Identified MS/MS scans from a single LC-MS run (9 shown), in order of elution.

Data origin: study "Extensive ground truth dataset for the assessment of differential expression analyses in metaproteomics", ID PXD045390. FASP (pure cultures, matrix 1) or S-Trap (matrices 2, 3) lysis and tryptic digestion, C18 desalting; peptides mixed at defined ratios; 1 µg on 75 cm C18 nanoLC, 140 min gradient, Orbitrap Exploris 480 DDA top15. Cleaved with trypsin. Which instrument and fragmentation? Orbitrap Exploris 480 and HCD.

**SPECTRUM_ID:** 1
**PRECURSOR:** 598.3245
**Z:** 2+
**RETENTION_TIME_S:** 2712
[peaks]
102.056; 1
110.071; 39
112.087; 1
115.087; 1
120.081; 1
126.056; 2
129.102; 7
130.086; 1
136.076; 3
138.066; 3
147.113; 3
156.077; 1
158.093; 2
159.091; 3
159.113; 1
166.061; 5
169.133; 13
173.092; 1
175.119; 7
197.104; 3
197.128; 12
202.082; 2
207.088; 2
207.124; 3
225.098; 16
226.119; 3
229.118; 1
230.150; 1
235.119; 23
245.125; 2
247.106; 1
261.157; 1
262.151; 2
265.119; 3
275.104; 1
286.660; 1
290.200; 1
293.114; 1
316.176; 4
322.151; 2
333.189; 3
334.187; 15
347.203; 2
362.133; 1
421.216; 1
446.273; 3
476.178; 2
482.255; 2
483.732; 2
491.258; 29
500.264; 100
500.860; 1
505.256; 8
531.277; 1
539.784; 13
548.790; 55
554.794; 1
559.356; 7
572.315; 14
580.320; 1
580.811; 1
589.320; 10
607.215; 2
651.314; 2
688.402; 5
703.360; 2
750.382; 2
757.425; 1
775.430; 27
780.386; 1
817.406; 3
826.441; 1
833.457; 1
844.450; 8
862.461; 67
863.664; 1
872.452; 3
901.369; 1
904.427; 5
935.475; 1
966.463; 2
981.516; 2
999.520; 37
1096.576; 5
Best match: VPHSSELLASR
Confidence: firm
What each peak is: {"y9^2": 500.264, "y8": 862.461, "y10^2": 548.790, "H immonium": 110.071, "y9": 999.520, "y9-H2O^2": 491.258, "y7": 775.430, "int(PH)": 235.119, "int(HS)": 225.098, "b3": 334.187, "a2": 169.133, "y10-H2O^2": 539.784, "b2": 197.128, "prec-H2O^2": 589.320, "y8-H2O": 844.450, "y5": 559.356, "y1": 175.119, "y6": 688.402, "y10": 1096.576, "b3-H2O": 316.176, "y4": 446.273, "int(PH-CO)": 207.124, "y3": 333.189, "int(HS-CO)": 197.104, "b7": 750.382, "int(PHS)": 322.151, "y2": 262.151, "y2-NH3": 245.125, "int(HS-H2O)": 207.088, "y9-H2O": 981.516, "y1-NH3": 158.093, "y7-H2O": 757.425, "R-NH3 immonium": 112.087, "b4": 421.216, "E immonium": 102.056}
Probable second peptide in the scan: EYSNMPQATR, charge 2, m/z 598.77; its peaks: b2 293.114, y3 347.203, y5 572.315, y6 703.360, y8 904.427

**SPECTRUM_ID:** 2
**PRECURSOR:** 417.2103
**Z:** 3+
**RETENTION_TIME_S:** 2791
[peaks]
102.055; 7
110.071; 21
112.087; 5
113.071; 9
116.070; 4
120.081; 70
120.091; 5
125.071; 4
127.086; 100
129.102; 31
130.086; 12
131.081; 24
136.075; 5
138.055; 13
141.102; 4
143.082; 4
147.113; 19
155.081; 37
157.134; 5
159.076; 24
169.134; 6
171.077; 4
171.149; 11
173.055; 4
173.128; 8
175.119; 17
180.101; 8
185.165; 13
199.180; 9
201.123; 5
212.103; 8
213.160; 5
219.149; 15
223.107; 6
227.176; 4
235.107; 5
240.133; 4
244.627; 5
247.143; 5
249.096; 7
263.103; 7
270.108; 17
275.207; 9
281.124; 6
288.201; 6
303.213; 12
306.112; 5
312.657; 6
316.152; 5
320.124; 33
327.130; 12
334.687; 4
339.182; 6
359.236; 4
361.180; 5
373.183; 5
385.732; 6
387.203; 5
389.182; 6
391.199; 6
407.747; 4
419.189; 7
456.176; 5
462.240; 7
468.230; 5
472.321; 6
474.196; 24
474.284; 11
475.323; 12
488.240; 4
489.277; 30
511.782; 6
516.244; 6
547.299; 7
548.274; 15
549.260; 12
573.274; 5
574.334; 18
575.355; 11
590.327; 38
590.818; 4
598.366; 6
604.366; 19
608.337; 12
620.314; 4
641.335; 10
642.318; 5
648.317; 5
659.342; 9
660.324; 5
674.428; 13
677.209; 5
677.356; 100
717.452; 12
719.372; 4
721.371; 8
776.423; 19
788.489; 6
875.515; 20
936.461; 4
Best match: GPGDFVSTADRK
Confidence: firm
What each peak is: {"y6": 677.356, "a2": 127.086, "F immonium": 120.081, "y5": 590.327, "b2": 155.081, "int(GDF)": 320.124, "y1-H2O": 129.102, "y4": 489.277, "b5": 474.196, "y1": 147.113, "y7": 776.423, "int(PGD)": 270.108, "y10^2": 548.274, "int(FV-CO)": 219.149, "y1-NH3": 130.086, "b4": 327.130, "y2": 303.213, "y6-H2O": 659.342, "b3": 212.103, "int(GDFV)": 419.189, "int(DF)": 263.103, "int(PGDFV)": 516.244, "y6^2": 339.182, "R-NH3 immonium": 112.087, "int(DF-CO)": 235.107, "y6-NH3": 660.324, "int(FV)": 247.143, "int(GD)": 173.055}
Probable second peptide in the scan: ASAM[+15.9949]SAIESIKK, charge 3, m/z 417.89; its peaks: b2 159.076, y2 275.207, y4 475.323, y5 604.366, y6 717.452, y7 788.489, y8 875.515

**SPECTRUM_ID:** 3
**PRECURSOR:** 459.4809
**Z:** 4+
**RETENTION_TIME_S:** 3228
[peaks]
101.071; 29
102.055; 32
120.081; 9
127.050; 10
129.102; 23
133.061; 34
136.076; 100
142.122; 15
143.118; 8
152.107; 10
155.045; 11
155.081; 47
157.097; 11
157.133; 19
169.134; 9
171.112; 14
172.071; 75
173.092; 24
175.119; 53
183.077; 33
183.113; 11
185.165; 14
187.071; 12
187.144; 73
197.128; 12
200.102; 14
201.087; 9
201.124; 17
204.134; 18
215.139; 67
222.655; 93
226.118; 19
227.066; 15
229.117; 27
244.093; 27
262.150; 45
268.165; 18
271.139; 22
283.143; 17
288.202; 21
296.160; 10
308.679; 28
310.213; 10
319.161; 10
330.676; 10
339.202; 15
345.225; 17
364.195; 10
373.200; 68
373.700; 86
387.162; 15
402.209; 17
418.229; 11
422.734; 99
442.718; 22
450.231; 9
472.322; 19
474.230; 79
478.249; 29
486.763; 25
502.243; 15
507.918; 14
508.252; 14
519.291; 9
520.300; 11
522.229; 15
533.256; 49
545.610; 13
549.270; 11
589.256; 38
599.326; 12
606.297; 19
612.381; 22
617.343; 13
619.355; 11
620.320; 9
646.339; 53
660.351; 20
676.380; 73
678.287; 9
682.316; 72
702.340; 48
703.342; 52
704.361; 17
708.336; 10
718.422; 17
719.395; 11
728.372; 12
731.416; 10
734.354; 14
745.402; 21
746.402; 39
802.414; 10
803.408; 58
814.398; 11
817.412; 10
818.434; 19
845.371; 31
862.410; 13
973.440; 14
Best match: EAIDRDYQVEGDLRR
Confidence: firm
What each peak is: {"Y immonium": 136.076, "y7^2": 422.734, "y3^2": 222.655, "b6-H2O": 682.316, "y6^2": 373.200, "y1": 175.119, "b2-H2O": 183.077, "a1": 102.055, "b7-H2O": 845.371, "y8-NH3^2": 478.249, "Q immonium": 101.071, "y5^2": 308.679, "y8^2": 486.763, "a2": 173.092, "int(DRD)": 387.162, "b8-H2O": 973.440, "y12^3 iso1": 508.252, "y12^3": 507.918, "y13^3": 545.610, "y6-NH3": 728.372, "y5-NH3": 599.326, "y6-H2O^2": 364.195, "b3-H2O": 296.160, "b2": 201.087}
Probable second peptide in the scan: GNVLDVDGK, charge 2, m/z 458.74; its peaks: b2 172.071, y2 204.134, b3 271.139, y3 319.161, y4 418.229, y5 533.256, y6 646.339, y7 745.402

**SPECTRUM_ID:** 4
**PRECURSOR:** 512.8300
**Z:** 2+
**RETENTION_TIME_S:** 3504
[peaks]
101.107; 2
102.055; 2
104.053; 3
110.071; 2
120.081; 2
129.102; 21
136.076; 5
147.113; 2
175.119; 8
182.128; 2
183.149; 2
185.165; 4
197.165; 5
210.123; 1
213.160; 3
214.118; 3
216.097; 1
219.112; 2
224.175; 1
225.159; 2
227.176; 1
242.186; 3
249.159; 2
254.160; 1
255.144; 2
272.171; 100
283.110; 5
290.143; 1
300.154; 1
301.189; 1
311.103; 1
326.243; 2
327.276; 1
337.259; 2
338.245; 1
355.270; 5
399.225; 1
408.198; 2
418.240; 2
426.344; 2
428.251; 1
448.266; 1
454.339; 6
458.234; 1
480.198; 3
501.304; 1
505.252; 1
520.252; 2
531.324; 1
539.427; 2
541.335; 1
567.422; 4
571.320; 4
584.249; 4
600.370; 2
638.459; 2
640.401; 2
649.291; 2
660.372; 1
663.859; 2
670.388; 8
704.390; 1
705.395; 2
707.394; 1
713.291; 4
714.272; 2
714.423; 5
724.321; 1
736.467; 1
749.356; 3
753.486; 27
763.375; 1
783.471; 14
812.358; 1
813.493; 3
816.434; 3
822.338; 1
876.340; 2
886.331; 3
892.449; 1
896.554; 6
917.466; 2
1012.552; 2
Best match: KLIVIADPR
Confidence: firm
What each peak is: {"y2": 272.171, "b7": 753.486, "y7": 783.471, "y1": 175.119, "y6": 670.388, "y8": 896.554, "b4": 454.339, "b3": 355.270, "y5": 571.320, "b5": 567.422, "int(IV-CO)": 185.165, "b2": 242.186, "int(IV)": 213.160, "y2-NH3": 255.144, "b3-H2O": 337.259, "a1": 101.107, "a4": 426.344, "int(LIV)": 326.243, "a5": 539.427, "b6": 638.459, "b2-NH3": 225.159, "int(VIAD)": 399.225, "y4": 458.234, "a3": 327.276, "b2-H2O": 224.175, "y2-H2O": 254.160, "int(LI)": 227.176, "b3-NH3": 338.245, "int(IAD)": 300.154, "b7-NH3": 736.467}
Probable second peptide in the scan: GGVVNVTVGPK, charge 2, m/z 513.80; its peaks: y1 147.113, b3 214.118, y3 301.189, y5 501.304, y6 600.370

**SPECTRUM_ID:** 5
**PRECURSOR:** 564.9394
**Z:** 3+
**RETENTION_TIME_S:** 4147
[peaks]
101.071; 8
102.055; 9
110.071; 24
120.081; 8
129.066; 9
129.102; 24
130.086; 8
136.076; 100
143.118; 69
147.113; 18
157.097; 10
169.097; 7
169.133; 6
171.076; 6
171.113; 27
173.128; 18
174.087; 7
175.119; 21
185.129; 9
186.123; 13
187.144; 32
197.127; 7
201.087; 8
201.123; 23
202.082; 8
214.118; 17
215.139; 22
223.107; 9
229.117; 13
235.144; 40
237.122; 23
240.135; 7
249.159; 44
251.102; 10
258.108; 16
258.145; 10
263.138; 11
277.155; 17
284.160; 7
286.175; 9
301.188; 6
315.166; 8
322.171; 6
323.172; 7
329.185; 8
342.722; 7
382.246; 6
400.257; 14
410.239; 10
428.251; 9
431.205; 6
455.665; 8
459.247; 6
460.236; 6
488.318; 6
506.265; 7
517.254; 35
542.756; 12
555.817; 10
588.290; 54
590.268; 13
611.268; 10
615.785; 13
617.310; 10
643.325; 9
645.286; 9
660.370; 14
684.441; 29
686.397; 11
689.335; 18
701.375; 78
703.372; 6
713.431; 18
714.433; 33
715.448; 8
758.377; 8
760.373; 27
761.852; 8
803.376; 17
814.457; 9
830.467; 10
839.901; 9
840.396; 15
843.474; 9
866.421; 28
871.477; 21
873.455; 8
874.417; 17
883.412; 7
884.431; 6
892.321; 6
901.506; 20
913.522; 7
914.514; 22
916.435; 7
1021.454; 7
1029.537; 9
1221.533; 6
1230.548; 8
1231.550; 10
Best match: AVSTLAEM[+15.9949]AGESAFHR
Confidence: firm
What each peak is: {"a2": 143.118, "b2": 171.113, "H immonium": 110.071, "y1": 175.119, "y7": 803.376, "y8": 874.417, "y11^2": 611.268, "b3": 258.145, "y5": 617.310, "E immonium": 102.055, "F immonium": 120.081, "y14^2": 761.852, "b3-H2O": 240.135, "y9": 1021.454, "y11": 1221.533, "y3": 459.247}
Probable second peptide in the scan: VGTGIIAGGPMR, charge 2, m/z 564.81; its peaks: b2 157.097, b4 315.166, b5 428.251, y4 460.236, y5 517.254, y6 588.290, y7 701.375, y8 814.457, y9 871.477

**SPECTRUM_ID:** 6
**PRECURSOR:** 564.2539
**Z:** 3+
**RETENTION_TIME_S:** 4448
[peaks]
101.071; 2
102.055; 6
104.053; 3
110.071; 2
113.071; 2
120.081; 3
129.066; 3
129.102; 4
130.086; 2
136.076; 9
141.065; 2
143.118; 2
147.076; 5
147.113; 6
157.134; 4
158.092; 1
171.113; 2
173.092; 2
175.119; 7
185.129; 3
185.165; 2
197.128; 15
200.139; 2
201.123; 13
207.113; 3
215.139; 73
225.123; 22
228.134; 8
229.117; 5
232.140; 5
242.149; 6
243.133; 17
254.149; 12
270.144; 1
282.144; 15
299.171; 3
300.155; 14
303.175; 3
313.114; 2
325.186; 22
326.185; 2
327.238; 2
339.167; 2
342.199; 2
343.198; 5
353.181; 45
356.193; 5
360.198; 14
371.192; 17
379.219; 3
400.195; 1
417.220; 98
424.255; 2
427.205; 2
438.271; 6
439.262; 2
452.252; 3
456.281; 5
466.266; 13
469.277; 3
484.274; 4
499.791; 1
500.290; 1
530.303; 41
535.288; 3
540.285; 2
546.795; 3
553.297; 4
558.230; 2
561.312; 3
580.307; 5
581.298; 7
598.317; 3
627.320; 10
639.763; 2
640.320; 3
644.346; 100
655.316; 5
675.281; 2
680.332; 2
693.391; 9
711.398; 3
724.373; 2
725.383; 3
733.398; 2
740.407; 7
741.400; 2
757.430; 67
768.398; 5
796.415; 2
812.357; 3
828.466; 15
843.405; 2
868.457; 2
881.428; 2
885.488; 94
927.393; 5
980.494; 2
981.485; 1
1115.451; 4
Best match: DIIAYGMDGDGDGHVR
Confidence: good
What each peak is: {"a2": 201.123, "Y immonium": 136.076, "y1": 175.119, "b2": 229.117, "y9": 927.393, "y11": 1115.451, "y6": 640.320, "y8": 812.357, "M immonium": 104.053, "b3": 342.199, "y11^2": 558.230, "H immonium": 110.071, "y13^2": 675.281, "y12^2": 639.763, "y1-NH3": 158.092}
Probable second peptide in the scan: ELGALNIGGAGR, charge 2, m/z 564.31; its peaks: y2 232.140, b2 243.133, b3 300.155, y3 303.175, y4 360.198, b4 371.192, y5 417.220, b5 484.274, y6 530.303, b6 598.317, y7 644.346, b7 711.398, y8 757.430, y9 828.466, y10 885.488

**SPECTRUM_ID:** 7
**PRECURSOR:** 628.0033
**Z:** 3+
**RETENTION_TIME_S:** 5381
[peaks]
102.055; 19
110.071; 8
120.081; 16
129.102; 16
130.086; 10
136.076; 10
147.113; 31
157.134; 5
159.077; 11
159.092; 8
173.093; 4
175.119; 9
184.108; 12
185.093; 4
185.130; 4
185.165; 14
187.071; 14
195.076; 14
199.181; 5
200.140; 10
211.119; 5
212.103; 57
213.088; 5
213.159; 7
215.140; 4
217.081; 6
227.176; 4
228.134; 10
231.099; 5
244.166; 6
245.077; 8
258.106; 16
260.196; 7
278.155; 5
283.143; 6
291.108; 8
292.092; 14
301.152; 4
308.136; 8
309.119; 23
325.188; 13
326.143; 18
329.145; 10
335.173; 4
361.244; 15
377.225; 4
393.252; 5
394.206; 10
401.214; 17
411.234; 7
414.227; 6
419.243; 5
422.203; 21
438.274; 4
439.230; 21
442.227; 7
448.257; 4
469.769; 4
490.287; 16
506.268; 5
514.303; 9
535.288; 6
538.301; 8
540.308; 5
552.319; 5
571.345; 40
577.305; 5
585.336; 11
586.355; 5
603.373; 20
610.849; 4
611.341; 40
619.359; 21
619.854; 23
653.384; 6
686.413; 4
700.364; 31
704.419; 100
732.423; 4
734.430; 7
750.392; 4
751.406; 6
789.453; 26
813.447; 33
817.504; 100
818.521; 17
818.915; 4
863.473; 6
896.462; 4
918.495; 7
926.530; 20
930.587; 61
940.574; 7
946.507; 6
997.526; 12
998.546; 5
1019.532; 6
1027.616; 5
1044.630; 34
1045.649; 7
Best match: IVSHTPVETEGLLEVMK
Confidence: good
What each peak is: {"y1": 147.113, "y7": 789.453, "y5": 619.359, "E immonium": 102.055, "y1-H2O": 129.102, "a2": 185.165, "y1-NH3": 130.086, "H immonium": 110.071, "b5": 538.301, "y8": 918.495, "b7": 734.430, "b2": 213.159, "y9": 1019.532, "b9-H2O": 946.507, "b8": 863.473, "y2": 278.155, "y4": 506.268, "b4-H2O": 419.243, "y6": 732.423, "y3": 377.225}
Probable second peptide in the scan: NPNLITLETIK, charge 2, m/z 628.37; its peaks: b2 212.103, y2 260.196, y3 361.244, b4 439.230, y4 490.287, b5 552.319, y5 603.373, y6 704.419, y7 817.504, y8 930.587, y9 1044.630

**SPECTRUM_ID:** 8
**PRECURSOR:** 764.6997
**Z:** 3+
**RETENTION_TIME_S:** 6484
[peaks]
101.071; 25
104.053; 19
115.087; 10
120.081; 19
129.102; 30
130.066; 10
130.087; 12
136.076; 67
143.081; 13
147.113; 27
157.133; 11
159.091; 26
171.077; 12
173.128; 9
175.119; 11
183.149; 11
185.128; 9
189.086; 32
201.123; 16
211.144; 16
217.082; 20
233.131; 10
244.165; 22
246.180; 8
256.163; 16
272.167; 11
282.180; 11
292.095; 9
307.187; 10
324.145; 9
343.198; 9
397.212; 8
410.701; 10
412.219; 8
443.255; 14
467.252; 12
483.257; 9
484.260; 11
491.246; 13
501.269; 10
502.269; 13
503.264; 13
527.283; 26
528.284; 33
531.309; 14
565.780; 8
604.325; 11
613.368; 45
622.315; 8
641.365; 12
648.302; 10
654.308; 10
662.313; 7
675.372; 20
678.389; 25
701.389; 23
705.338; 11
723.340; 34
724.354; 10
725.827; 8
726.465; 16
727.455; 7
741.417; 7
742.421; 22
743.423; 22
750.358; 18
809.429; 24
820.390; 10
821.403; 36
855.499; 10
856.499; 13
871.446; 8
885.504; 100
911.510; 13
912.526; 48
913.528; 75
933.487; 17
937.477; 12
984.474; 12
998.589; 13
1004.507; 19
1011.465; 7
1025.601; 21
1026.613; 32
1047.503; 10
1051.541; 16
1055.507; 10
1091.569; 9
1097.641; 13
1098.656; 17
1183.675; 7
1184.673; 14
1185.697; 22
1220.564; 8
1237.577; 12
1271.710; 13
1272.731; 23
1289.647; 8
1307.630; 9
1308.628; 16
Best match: WHQVAQAYADANQMFGDIVK
Confidence: firm
What each peak is: {"Y immonium": 136.076, "b7": 821.403, "y1-H2O": 129.102, "y1": 147.113, "W immonium": 159.091, "y6": 678.389, "Q immonium": 101.071, "y7": 809.429, "M immonium": 104.053, "F immonium": 120.081, "b6": 750.358, "y9": 1051.541, "y12": 1308.628, "y5": 531.309, "y11": 1237.577, "y8": 937.477, "b8": 984.474, "y1-NH3": 130.087, "b9": 1055.507, "b2": 324.145, "y2": 246.180, "b5": 622.315, "y11-NH3": 1220.564}

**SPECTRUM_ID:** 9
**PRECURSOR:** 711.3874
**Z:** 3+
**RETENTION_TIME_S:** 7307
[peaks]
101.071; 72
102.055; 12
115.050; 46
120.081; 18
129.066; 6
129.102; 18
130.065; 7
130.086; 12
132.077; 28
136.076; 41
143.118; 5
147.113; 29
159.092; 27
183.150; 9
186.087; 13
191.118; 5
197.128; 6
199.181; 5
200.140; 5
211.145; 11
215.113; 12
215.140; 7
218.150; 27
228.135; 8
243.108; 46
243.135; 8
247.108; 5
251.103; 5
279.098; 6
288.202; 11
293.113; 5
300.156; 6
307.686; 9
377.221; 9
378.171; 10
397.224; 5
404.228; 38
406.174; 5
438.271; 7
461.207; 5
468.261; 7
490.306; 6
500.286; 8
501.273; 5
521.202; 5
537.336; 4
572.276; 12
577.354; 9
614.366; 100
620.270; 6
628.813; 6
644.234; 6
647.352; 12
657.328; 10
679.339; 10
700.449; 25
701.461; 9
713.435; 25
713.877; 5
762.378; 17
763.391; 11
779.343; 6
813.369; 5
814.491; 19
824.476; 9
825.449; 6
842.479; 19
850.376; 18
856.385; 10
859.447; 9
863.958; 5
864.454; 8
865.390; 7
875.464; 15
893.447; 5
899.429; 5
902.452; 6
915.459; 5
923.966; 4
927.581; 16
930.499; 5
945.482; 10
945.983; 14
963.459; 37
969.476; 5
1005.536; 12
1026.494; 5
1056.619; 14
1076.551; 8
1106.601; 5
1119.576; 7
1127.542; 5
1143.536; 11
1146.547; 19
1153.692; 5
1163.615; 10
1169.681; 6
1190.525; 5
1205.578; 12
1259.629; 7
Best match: AFGEKDMALLEINPLIVMK
Confidence: firm
What each peak is: {"b9": 963.459, "y1": 147.113, "y6": 700.449, "y7": 814.491, "F immonium": 120.081, "y1-H2O": 129.102, "b8": 850.376, "y8": 927.581, "y9": 1056.619, "y1-NH3": 130.086, "E immonium": 102.055, "b11": 1205.578, "y3": 377.221, "b10": 1076.551, "y4": 490.306, "b7": 779.343, "y10": 1169.681, "a2": 191.118}
Probable second peptide in the scan: DYVSRDEPLAILDFPDIR, charge 3, m/z 712.03; its peaks: b2 279.098, y2 288.202, y4 500.286, y5 647.352, y6 762.378, y7 875.464, b10 1146.547, b11 1259.629